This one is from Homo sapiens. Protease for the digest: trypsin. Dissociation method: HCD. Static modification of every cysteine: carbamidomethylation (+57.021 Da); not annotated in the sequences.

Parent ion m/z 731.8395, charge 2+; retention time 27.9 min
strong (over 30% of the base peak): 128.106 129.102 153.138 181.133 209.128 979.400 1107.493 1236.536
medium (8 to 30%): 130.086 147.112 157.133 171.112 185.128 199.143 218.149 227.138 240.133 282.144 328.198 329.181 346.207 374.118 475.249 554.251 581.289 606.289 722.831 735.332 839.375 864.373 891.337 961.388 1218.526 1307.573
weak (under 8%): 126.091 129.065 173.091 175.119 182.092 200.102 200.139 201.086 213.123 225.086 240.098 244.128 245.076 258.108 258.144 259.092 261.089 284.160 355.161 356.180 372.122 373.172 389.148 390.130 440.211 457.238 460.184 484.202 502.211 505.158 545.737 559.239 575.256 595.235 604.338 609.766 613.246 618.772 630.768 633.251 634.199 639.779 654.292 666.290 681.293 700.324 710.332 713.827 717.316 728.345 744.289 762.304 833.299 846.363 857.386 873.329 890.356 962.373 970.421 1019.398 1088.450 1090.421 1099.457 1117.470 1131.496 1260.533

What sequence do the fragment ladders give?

Precursor m/z = 731.8395, charge = 2+, neutral mass = 1461.664 Da.

y ions, from the C-terminus, starting at water plus a proton (19.018):
y1 147.112: +128.094 = K
y2 218.149: +71.037 = A
y3 346.207: +128.058 = Q
y4 475.249: +129.042 = E
y5 606.289: +131.040 = M
y6 735.332: +129.043 = E
y7 864.373: +129.041 = E
y8 979.400: +115.027 = D
y9 1107.493: +128.093 = K
y10 1236.536: +129.043 = E
y11 1307.573: +71.037 = A
The gap from the last y ion to the whole peptide (MH+) is 155.10, which corresponds to L/I with the terminal +42.01

b ladder as read from the N-terminus, with a proton (1.007) as the base:
b ion 227.138: +226.131 = unidentified residues
b ion 356.180: +129.042 = E
b ion 728.345: +372.165 = possibly W + W
b ion 857.386: +129.041 = E
b ion 1117.470: +260.084 = a gap (could be E + M, in either order)
Delta mass, final b ion to full peptide (MH+ minus water): 327.19 = unidentified residues

The matching peptide is (+42.01)-LAEKDEEMEQAK; 1461.666 Da is its calculated mass. These steps cannot tell L from I.

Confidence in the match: near certain, 99%
What each peak is:
m/z 128.106: a1
m/z 129.102: y1-18
m/z 130.086: y1-17
m/z 147.112: y1
m/z 173.091: int AE-28
m/z 199.143: a2
m/z 200.102: int QA
m/z 200.139: y2-18
m/z 201.086: int AE
m/z 209.128: b2-18
m/z 218.149: y2
m/z 227.138: b2
m/z 240.098: int EQ-18
m/z 240.133: int EK-18
m/z 244.128: int KD
m/z 245.076: int DE
m/z 258.108: int EQ
m/z 258.144: int EK
m/z 259.092: int EE
m/z 261.089: int EM
m/z 328.198: y3-18
m/z 329.181: y3-17
m/z 346.207: y3
m/z 355.161: int EKD-18
m/z 356.180: b3
m/z 372.122: int EEM-18
m/z 373.172: int EKD
m/z 374.118: int DEE
m/z 389.148: int MEQ
m/z 390.130: int EEM
m/z 457.238: y4-18
m/z 460.184: int MEQA
m/z 475.249: y4
m/z 502.211: int EKDE
m/z 505.158: int DEEM
m/z 545.737: y9-17^2
m/z 554.251: y9^2
m/z 559.239: b9^2
m/z 581.289: b5-18
m/z 606.289: y5
m/z 609.766: y10-18^2
m/z 618.772: y10^2
m/z 654.292: y11^2
m/z 710.332: b6-18
m/z 717.316: y6-18
m/z 722.831: precursor-18^2
m/z 728.345: b6
m/z 735.332: y6
m/z 839.375: b7-18
m/z 846.363: y7-18
m/z 857.386: b7
m/z 864.373: y7
m/z 961.388: y8-18
m/z 962.373: y8-17
m/z 970.421: b8-18
m/z 979.400: y8
m/z 1099.457: b9-18
m/z 1107.493: y9
m/z 1117.470: b9
m/z 1218.526: y10-18
m/z 1236.536: y10
m/z 1307.573: y11